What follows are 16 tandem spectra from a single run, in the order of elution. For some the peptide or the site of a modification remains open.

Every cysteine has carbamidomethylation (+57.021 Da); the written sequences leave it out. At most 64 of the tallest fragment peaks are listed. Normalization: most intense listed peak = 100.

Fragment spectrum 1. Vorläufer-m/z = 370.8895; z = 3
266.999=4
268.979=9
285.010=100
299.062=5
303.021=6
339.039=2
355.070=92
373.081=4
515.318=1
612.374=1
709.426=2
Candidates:
1) ATTKPPPAK[Lactyl]K, probability 0.40
Neutral mass: 1109.647 Da
Fragment ions: 515.32 [y4]; 612.37 [y5]; 709.43 [y6]

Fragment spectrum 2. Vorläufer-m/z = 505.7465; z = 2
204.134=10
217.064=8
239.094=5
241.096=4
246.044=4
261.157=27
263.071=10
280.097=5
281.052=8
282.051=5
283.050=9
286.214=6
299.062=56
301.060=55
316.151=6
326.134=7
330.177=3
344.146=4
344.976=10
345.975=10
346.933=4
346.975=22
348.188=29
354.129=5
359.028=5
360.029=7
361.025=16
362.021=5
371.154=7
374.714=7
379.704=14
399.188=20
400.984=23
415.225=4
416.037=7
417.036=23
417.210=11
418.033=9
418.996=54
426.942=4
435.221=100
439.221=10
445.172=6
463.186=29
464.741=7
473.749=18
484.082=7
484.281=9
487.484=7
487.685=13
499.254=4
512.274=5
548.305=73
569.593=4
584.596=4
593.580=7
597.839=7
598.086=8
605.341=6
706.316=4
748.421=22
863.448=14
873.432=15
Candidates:
1) M[Oxidation]DK[Lactyl]ISSGGK, probability 0.75
Neutral mass: 1009.478 Da
Fragment ions: 204.13 [y2]; 261.16 [y3]; 263.07 [b2]; 330.18 [y4-18]; 348.19 [y4]; 374.71 [y7(2+)]; 399.19 [b3-64]; 417.21 [y5-18]; 435.22 [y5]; 445.17 [b3-18]; 463.19 [b3]; 473.75 [parent-64(2+)]; 512.27 [b4-64]; 548.31 [y6]; 748.42 [y7]; 863.45 [y8]

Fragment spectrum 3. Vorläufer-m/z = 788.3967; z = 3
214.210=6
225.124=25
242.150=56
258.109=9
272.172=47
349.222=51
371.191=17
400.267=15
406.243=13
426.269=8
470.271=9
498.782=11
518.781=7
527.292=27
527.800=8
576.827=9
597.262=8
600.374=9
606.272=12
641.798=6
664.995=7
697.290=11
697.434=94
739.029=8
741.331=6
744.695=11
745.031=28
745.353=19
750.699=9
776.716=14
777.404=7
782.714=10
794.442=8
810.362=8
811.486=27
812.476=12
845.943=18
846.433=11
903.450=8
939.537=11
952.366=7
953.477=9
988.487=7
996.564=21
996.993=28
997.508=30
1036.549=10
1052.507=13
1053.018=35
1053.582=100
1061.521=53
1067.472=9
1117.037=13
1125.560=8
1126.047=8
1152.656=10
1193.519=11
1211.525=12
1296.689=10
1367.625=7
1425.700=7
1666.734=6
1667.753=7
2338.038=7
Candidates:
1) LQEVDSLWKEFETPEKANK[Lactyl], probability 0.20
2) LQEVDSLWKEFETPEK[Lactyl]ANK, probability 0.10
The doubt is over which residue is modified.
Neutral mass: 2362.168 Da
Fragment ions for the leading candidate: 225.12 [b2-17]; 242.15 [b2]; 371.19 [b3]; 750.70 [y18(3+)]; 782.71 [parent-17(3+)]; 846.43 [y13(2+)]; 953.48 [b8-18]; 988.49 [y8]; 996.99 [y16(2+)]; 1052.51 [y17-18(2+)]; 1053.02 [y17-17(2+)]; 1061.52 [y17(2+)]; 1117.04 [y18-17(2+)]; 1125.56 [y18(2+)]

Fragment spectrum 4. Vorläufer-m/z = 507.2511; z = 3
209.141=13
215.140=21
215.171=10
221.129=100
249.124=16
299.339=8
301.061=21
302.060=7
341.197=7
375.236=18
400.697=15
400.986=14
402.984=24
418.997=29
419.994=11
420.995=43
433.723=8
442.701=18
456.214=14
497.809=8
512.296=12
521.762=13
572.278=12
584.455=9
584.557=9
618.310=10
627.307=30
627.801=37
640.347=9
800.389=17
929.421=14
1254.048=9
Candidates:
1) TFQTLECQHK[Lactyl]R, probability 0.90
Intensity explained: 56%
Neutral mass: 1518.731 Da
Fragment ions: 215.14 [TL internal]; 221.13 [a2]; 249.12 [b2]; 375.24 [y2]; 400.70 [y5(2+)]; 456.21 [y6-18(2+)]; 512.30 [y3]; 521.76 [y7(2+)]; 572.28 [y8(2+)]; 627.31 [y9-18(2+)]; 627.80 [y9-17(2+)]; 640.35 [y4]; 800.39 [y5]; 929.42 [y6]

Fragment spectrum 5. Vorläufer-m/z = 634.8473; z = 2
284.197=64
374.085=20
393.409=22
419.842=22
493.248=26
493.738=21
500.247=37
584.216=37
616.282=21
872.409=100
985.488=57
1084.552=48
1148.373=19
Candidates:
1) ALVIGK[Lactyl]DHESK, probability 0.40
Neutral mass: 1267.680 Da
Fragment ions: 284.20 [b3]; 493.25 [y8(2+)]; 500.25 [y4]; 872.41 [y7]; 985.49 [y8]; 1084.55 [y9]

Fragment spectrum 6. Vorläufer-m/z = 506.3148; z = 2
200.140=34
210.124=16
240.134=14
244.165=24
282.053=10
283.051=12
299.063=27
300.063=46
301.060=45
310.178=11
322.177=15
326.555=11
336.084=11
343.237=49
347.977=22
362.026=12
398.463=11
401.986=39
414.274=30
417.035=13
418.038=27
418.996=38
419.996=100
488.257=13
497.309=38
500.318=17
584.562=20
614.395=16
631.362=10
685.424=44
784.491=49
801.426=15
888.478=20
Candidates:
1) QVVAK[Lactyl]APVK, probability 0.90
Intensity explained: 33%
Neutral mass: 1010.615 Da
Fragment ions: 200.14 [a2]; 210.12 [b2-18]; 310.18 [b3-17]; 343.24 [y3]; 414.27 [y4]; 497.31 [parent-18(2+)]; 614.40 [y5]; 685.42 [y6]; 784.49 [y7]

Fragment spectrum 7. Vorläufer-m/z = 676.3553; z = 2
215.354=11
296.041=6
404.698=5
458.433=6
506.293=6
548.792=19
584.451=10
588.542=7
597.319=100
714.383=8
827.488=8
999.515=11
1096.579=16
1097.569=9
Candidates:
1) ASPPGDLQNPK[Lactyl]R, probability 0.35
Neutral mass: 1350.696 Da
Fragment ions: 548.79 [y9(2+)]; 597.32 [y10(2+)]; 714.38 [y5]; 827.49 [y6]; 999.52 [y8]; 1096.58 [y9]

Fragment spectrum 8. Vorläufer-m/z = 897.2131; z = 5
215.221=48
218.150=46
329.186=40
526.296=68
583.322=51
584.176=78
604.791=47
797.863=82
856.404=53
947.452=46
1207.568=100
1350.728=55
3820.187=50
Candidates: not identified
Neutral mass: 4481.029 Da

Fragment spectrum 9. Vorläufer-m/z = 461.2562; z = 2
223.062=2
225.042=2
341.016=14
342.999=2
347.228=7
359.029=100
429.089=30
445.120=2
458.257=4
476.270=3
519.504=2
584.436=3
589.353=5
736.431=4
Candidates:
1) NAFLEK[Lactyl]K, probability 0.35
Neutral mass: 920.498 Da
Fragment ions: 347.23 [y2]; 458.26 [y3-18]; 476.27 [y3]; 589.35 [y4]; 736.43 [y5]

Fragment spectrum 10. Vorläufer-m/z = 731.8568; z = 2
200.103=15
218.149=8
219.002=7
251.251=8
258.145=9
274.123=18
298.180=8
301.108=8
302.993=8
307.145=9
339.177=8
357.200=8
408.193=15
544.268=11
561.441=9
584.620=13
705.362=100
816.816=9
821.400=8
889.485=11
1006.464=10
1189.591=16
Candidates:
1) ICANDAIPK[Lactyl]TCK, probability 0.40
Neutral mass: 1461.699 Da
Fragment ions: 274.12 [b2]; 298.18 [PK[Lactyl] internal]; 307.15 [y2]; 408.19 [y3]; 705.36 [y5]; 889.49 [y7]; 1189.59 [y10]

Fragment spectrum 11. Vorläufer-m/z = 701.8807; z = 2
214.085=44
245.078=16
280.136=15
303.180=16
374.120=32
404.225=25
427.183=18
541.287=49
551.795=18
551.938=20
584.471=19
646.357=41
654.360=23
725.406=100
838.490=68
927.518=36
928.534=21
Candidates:
1) FSEK[Lactyl]IALHTQR selected as M+1, probability 0.90
Intensity explained: 50%
Neutral mass: 1401.747 Da (M+1 peak)
Fragment ions: 303.18 [y2]; 404.23 [y3]; 541.29 [y4]; 654.36 [y5]; 725.41 [y6]; 838.49 [y7]

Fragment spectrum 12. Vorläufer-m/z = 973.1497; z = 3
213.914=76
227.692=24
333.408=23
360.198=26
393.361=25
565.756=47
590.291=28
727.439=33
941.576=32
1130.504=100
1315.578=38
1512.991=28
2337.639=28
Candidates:
1) KK[Lactyl]EGVILTNESAASTGQPDNDVTEGQR selected as M+1, probability 0.30
2) K[Lactyl]KEGVILTNESAASTGQPDNDVTEGQR selected as M+1, probability 0.10
The doubt is over which residue is modified.
Neutral mass: 2916.427 Da (M+1 peak)
Fragment ions for the leading candidate: 360.20 [y3]; 565.76 [y10(2+)]; 590.29 [y5]; 727.44 [b6]; 941.58 [b8]; 1130.50 [y10]; 1315.58 [y12]

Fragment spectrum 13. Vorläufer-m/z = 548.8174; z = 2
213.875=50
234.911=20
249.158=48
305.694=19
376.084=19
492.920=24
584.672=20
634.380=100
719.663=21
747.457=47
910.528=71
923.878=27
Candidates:
1) SVYLSSK[Lactyl]LK, probability 0.30
2) SVYLSSKLK[Lactyl], probability 0.05
The doubt is over which residue is modified.
Neutral mass: 1095.620 Da
Fragment ions for the leading candidate: 634.38 [y5]; 747.46 [y6]; 910.53 [y7]

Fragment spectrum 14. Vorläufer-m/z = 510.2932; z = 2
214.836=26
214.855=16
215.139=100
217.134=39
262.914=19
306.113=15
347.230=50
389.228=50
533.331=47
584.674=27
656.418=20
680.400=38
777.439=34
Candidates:
1) EIPFSVK[Lactyl]K, probability 0.65
2) EIPFSVKK[Lactyl], probability 0.10
The doubt is over which residue is modified.
Neutral mass: 1018.572 Da
Fragment ions for the leading candidate: 215.14 [a2]; 347.23 [y2]; 389.23 [y6(2+)]; 533.33 [y4]; 680.40 [y5]

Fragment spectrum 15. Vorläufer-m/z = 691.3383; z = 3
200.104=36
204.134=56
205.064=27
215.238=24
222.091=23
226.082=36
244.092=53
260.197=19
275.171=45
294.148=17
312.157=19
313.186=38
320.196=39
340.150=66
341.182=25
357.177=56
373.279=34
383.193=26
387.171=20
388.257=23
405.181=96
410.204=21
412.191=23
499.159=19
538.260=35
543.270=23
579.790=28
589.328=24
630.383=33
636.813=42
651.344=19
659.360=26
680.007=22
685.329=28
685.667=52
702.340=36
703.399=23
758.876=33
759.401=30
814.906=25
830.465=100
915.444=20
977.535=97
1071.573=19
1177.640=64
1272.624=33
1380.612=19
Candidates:
1) QDLAQLMNSSGSHK[Lactyl]DLAGK, probability 0.90
Intensity explained: 44%
Neutral mass: 2070.993 Da
Fragment ions: 200.10 [AQ internal]; 204.13 [y2]; 226.08 [b2-18]; 244.09 [b2]; 275.17 [y3]; 313.19 [LAQ internal]; 340.15 [b3-17]; 357.18 [b3]; 388.26 [y4]; 410.20 [b4-18]; 538.26 [b5-18]; 579.79 [y11(2+)]; 636.81 [y12(2+)]; 651.34 [b6-18]; 685.67 [parent-17(3+)]; 702.34 [y13(2+)]; 703.40 [y6]; 758.88 [y14(2+)]; 1272.62 [y12]

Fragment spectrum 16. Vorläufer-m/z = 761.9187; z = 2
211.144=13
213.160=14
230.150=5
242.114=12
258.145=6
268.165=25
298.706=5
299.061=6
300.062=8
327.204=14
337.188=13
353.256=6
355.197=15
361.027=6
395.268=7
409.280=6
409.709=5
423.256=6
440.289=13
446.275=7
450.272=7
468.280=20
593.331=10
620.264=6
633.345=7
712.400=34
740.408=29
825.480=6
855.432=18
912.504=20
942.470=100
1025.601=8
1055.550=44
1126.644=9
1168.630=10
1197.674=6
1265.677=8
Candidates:
1) LSGPLISDFFAK[Lactyl]R, probability 0.90
Intensity explained: 70%
Neutral mass: 1521.823 Da
Fragment ions: 211.14 [PL internal]; 230.15 [a3]; 242.11 [SGP internal]; 258.15 [b3]; 268.17 [GPL internal]; 327.20 [a4]; 337.19 [b4-18]; 355.20 [b4]; 440.29 [a5]; 446.28 [y3]; 450.27 [b5-18]; 468.28 [b5]; 593.33 [y4]; 633.35 [y10(2+)]; 740.41 [y5]; 855.43 [y6]; 942.47 [y7]; 1055.55 [y8]; 1168.63 [y9]; 1265.68 [y10]

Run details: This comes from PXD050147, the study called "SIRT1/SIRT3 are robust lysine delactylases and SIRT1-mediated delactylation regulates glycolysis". Taxon: Homo sapiens. The study asks whether the sirtuins SIRT1 and SIRT3 remove lysine lactylation (Kla) and which proteins they target. Proteins from wild-type, SIRT1 knockout and SIRT3 knockout HepG2 cells were digested, and lactylated or acetylated peptides were enriched with pan-specific antibodies and quantified. The sample: strain: HepG2; material: cells; health: hepatoblastoma; genotype: SIRT1 knockout; extract: lysine lactylation peptide enrichment (pan anti-Kla). Enzyme used for proteolysis: trypsin. Acquisition: HCD on Q Exactive HF.